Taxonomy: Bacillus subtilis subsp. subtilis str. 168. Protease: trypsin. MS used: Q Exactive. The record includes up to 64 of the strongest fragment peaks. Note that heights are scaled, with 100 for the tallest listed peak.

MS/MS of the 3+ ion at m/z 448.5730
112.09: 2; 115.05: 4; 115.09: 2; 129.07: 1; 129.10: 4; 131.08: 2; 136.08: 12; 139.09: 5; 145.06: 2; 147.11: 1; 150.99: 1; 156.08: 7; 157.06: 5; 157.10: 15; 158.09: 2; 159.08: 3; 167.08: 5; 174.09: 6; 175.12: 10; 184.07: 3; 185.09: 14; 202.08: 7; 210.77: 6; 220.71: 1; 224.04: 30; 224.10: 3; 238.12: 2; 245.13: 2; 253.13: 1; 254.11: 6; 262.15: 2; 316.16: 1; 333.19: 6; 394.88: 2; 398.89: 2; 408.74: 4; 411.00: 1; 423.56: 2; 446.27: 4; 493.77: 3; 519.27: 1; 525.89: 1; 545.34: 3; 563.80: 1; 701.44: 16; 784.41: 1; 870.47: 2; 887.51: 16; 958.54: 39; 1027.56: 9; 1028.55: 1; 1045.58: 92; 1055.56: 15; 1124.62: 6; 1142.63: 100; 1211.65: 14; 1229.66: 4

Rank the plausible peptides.
1. GGSPSAADRVLASR | high, 99%

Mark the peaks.
ion	m/z
imm(R-NH3)	112.09
b2	115.05
internal SA-CO	131.08
internal GS	145.06
internal SP-CO	157.10
y1-NH3	158.09
internal SA	159.08
internal SP-H2O	167.08
a3	174.09
y1	175.12
b3-H2O	184.07
internal SP	185.09
b3	202.08
y2-NH3	245.13
y2	262.15
y3-NH3	316.16
y3	333.19
y7^2	408.74
y4	446.27
y5	545.34
y6	701.44
y8	887.51
y9	958.54
y10-H2O	1027.56
y10-NH3	1028.55
y10	1045.58
y11-H2O	1124.62
y11	1142.63
y12-H2O	1211.65
y12	1229.66

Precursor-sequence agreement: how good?
The expected m/z is 448.5724, making the error +1.4 ppm.

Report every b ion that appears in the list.
b2 and b3.

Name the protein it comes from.
ATP-dependent 6-phosphofructokinase (pfkA, O34529), residues 253 to 266.

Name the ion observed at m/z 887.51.
The peak at m/z 887.51 is y8: the last 8 residues (ADRVLASR), charge 1+.